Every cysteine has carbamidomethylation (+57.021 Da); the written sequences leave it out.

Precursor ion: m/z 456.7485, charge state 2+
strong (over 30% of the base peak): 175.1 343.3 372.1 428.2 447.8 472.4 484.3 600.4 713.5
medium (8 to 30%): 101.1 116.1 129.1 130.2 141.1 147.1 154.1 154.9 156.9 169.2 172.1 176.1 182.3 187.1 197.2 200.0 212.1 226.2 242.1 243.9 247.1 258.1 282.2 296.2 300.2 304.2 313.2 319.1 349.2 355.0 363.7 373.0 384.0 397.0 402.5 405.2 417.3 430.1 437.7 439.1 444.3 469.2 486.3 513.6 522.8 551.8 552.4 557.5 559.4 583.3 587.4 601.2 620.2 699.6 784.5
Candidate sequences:
1. QALQEPAR [near certain]
PTMs: none; Elemental formula: C38H65N13O13; Monoisotopic mass: 911.4825 Da; Precursor mass error: -0.0 ppm; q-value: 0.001; Protein match: McrB-related protein (DR_B0143, Q9RZI5); Protein's organism: Deinococcus radiodurans; Residues the ladder does not order: P6-A7
Peak identities: 101.1 [a1] | 175.1 [y1] | 182.3 [b2-18] | 296.2 [b3-17] | 313.2 [b3] | 343.3 [y3] | 447.8 [prec-18^2] | 472.4 [y4] | 552.4 [b5-18] | 583.3 [y5-17] | 600.4 [y5] | 601.2 [y5+i] | 713.5 [y6] | 784.5 [y7]

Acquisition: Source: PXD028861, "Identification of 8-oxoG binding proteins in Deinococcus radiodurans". Biological source: Deinococcus radiodurans R1 = ATCC 13939 = DSM 20539. Experimental condition: strain: R1 (ATCC 13939); material: whole-cell lysate; genotype: wild type; treatment: 8-oxoG-modified RNA bait; medium: TGY; time: harvested at OD600 0.8; extract: RNA affinity pull-down eluate. Digestion: trypsin. Fragmentation method: HCD. Fragment masses are of low resolution, good to about 0.5 m/z.